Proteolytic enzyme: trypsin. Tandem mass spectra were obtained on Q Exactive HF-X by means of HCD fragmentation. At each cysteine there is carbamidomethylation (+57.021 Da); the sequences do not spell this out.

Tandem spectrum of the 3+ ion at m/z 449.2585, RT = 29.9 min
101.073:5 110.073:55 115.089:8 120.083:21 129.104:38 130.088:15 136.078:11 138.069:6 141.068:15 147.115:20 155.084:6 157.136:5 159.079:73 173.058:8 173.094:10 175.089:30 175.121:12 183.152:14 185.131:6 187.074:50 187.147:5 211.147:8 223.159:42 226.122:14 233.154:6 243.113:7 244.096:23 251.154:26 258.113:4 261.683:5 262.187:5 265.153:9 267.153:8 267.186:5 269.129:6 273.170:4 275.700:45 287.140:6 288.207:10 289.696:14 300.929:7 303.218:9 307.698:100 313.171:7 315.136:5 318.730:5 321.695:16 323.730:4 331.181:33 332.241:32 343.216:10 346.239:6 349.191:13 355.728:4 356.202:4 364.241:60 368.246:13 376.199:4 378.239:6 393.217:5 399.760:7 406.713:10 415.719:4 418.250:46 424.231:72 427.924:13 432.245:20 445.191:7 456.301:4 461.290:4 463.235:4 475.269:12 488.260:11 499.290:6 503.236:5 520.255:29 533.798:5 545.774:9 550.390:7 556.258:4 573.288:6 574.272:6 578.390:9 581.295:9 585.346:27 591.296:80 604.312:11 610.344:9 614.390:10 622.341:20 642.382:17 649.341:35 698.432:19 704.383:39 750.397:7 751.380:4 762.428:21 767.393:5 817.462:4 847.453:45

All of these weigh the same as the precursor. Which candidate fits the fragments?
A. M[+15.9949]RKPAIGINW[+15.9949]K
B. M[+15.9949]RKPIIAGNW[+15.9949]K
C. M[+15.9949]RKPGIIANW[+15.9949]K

It's B: M[+15.9949]RKPIIAGNW[+15.9949]K.

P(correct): 0.90
Fragment matches: 129.10 = y1-18; 130.09 = y1-17; 147.12 = y1; 265.15 = b4^2; 321.70 = b5^2; 331.18 = y2-18; 349.19 = y2; 368.25 = b3-64; 378.24 = b6^2; 427.92 = parent-64^3; 432.25 = b3; 463.24 = y3; 499.29 = b9^2; 503.24 = y4-17; 520.26 = y4; 574.27 = y5-17; 591.30 = y5; 614.39 = a5; 642.38 = b5; 704.38 = y6; 817.46 = y7